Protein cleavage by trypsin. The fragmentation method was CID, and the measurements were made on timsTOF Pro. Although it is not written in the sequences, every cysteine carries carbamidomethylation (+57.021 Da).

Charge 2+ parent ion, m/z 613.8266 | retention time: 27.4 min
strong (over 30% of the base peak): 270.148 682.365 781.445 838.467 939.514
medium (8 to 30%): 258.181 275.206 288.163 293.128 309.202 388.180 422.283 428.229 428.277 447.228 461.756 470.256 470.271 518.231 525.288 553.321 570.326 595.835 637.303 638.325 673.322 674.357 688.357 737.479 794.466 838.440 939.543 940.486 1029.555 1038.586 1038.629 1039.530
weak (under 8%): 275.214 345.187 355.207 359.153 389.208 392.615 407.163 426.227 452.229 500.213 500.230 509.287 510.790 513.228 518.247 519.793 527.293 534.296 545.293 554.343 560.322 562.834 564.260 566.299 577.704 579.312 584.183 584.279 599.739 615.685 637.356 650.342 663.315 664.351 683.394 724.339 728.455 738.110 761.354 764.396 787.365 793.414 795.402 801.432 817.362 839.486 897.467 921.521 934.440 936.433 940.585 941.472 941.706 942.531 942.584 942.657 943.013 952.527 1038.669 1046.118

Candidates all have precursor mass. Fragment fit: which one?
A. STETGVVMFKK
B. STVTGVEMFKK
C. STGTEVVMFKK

(B)

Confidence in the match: 0.99
Annotation:
939.51	y8
270.15	b3-18
682.37	y5
781.45	y6
1038.59	y9
838.44	y7
470.26	y8^2
553.32	y4
275.21	y2
570.33	y10^2
422.28	y3
288.16	b3
258.18	y2-17
519.79	y9^2
545.29	b6
787.37	b8-18
510.79	y9-18^2
764.40	y6-17
934.44	b9-18
389.21	b4
527.29	b6-18
664.35	y5-18